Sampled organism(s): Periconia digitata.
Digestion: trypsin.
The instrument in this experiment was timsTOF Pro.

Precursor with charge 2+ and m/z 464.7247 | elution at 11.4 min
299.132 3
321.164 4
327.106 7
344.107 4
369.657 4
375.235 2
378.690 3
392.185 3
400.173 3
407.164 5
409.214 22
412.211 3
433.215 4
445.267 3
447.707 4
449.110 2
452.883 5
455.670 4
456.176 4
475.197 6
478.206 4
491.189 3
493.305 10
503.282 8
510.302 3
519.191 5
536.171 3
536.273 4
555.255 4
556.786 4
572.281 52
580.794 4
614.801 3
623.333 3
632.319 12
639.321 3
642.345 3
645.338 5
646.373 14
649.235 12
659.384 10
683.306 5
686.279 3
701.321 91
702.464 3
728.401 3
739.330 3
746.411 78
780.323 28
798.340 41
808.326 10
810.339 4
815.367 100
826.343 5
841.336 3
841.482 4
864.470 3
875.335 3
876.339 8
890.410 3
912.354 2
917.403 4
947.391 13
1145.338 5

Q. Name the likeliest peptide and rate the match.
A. LNEYYAR
Confidence: confident, 99%
Other candidates: none

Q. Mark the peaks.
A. 409.21 -> y(3), 456.18 -> internal EYY, 555.26 -> y(4)-NH3, 572.28 -> y(4), 683.31 -> b(5), 701.32 -> y(5), 798.34 -> y(6)-NH3, 815.37 -> y(6)